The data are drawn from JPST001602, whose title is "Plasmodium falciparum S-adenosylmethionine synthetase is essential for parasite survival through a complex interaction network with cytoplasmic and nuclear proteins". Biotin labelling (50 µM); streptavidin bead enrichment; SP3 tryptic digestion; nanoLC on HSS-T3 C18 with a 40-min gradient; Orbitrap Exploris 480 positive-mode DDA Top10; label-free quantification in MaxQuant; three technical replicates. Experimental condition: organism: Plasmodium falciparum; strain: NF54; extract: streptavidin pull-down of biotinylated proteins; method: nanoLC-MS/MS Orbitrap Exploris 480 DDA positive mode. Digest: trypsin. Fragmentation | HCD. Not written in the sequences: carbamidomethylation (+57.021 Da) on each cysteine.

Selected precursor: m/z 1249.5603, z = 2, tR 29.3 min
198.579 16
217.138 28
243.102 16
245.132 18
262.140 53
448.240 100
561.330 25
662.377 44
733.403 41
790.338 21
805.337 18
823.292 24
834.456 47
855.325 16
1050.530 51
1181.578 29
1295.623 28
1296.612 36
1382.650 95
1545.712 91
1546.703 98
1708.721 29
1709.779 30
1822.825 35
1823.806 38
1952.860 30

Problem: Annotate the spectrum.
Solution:
262.140 → y2 +DK
448.240 → y4 +SV
561.330 → y5 +L
662.377 → y6 +T
733.403 → y7 +A
834.456 → y8 +T
1050.530 → y10 +SE
1181.578 → y11 +M
1295.623 → y12 +N
1382.650 → y13 +S
1545.712 → y14 +Y
1822.825 → y16 +NY
245.132 → b2 +LM
790.338 → b7
217.138 → a2
1546.703 → y14 iso1

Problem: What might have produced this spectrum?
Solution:
* LMSSQENYYSNMSETATLSVDK (prob. 0.99)

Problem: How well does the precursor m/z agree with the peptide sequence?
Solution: Theoretical m/z 1249.5567; mass error +2.9 ppm.